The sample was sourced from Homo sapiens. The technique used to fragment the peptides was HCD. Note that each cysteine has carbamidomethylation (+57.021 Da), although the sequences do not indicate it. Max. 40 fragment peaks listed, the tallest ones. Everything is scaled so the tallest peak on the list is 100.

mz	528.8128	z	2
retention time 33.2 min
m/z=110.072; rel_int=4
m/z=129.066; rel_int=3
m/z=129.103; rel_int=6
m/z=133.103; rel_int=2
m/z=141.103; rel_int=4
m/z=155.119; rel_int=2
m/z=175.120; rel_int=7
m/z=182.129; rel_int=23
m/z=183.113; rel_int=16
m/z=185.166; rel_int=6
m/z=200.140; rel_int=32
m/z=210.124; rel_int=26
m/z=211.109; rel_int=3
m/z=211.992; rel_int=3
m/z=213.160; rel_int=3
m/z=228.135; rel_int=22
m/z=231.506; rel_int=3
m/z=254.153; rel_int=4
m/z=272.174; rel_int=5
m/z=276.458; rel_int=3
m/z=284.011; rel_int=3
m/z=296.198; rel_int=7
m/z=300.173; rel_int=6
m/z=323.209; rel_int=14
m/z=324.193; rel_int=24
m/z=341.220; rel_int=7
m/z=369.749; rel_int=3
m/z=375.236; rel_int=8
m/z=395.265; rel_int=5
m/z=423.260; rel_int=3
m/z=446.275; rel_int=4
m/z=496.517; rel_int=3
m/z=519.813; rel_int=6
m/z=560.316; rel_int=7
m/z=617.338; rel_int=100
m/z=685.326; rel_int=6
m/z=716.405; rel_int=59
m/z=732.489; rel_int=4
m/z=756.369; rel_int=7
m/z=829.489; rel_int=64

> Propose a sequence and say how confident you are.
#1 QVIVGNASLR, probability 99%

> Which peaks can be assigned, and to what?
y1+ at 175.12 | int. VI-CO at 185.17 | a2+ at 200.14 | b2-H2O+ at 210.12 | b2-NH3+ at 211.11 | int. VI at 213.16 | b2+ at 228.14 | b3-H2O+ at 323.21 | b3-NH3+ at 324.19 | b3+ at 341.22 | y3+ at 375.24 | b4-NH3+ at 423.26 | y4+ at 446.28 | precursor-H2O++ at 519.81 | y5+ at 560.32 | y6+ at 617.34 | y7+ at 716.41 | y8+ at 829.49

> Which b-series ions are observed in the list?
b2 and b3.

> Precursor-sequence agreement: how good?
Taking 528.8116 as the calculated m/z, the error equals +2.2 ppm.